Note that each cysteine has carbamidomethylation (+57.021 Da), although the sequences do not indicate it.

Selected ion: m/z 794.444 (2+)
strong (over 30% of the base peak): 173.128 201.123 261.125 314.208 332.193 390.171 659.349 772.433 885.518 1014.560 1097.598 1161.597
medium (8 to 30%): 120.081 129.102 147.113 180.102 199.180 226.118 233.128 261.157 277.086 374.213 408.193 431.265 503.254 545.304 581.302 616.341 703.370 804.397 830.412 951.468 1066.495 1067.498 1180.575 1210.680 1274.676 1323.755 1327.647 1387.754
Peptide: TVLIM(+15.99)ELINNVANK - near certain
Cleavages seen: 12 of 13; From protein: ATP synthase subunit beta (ATPB, A0A125YYY5); Organism: Toxoplasma gondii; Stretches of unproven order: T1-V2
Peak annotations:
- 129.10: y1-H2O
- 147.11: y1
- 173.13: a2
- 201.12: b2
- 261.13: IM(+15.99) internal
- 261.16: y2
- 277.09: M(+15.99)E internal
- 314.21: b3
- 332.19: y3
- 374.21: LIM(+15.99) internal
- 390.17: IM(+15.99)E internal
- 431.27: y4
- 503.25: LIM(+15.99)E internal
- 545.30: y5
- 581.30: y10++
- 659.35: y6
- 703.37: b6
- 772.43: y7
- 885.52: y8
- 1014.56: y9
- 1097.60: y10-CH4SO
- 1161.60: y10
- 1210.68: y11-CH4SO
- 1274.68: y11
- 1387.75: y12

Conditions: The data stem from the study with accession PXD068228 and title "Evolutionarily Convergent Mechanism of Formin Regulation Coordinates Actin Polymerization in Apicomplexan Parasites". Source organism: Toxoplasma gondii ME49. Conditions of this sample: strain: ME49; extract: in-gel tryptic digest. Digestion of the proteins employed trypsin. Instrument of acquisition: Orbitrap Eclipse.